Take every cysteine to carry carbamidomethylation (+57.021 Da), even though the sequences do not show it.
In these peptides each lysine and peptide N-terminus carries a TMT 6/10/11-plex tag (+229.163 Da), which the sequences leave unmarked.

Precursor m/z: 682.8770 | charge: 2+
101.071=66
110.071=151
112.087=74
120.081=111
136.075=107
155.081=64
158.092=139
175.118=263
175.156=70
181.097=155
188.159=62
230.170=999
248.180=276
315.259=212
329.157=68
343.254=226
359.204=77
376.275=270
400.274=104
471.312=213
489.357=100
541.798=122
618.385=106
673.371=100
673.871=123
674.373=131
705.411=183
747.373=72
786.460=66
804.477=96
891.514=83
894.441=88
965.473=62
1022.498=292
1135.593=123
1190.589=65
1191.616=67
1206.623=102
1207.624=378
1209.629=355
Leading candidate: LGAFSVSQNGR, probability 0.99
Calculated monoisotopic mass: 1363.7411 Da
Error: -1.2 ppm
Intensity explained: 58%
Bonds covered: 8 of 10
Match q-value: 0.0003
Labelled peaks: 175.118 y1; 747.373 y7; 894.441 y8; 965.473 y9; 1022.498 y10; 343.254 b1; 400.274 b2; 471.312 b3; 618.385 b4; 705.411 b5; 804.477 b6; 891.514 b7; 158.092 y1-NH3; 329.157 y3-NH3; 315.259 a1; 673.871 p-H2O 2+; 101.071 immonium Q; 112.087 immonium R-NH3; 120.081 immonium F; 230.170 intact tag; 674.373 p-H2O 2+ isotope

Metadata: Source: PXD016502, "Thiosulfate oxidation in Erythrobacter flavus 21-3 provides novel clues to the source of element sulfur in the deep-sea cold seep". The sample analysed here came from Qipengyuania flava. Protein cleavage by trypsin. Tandem mass spectra were obtained on Q Exactive Plus by means of HCD fragmentation.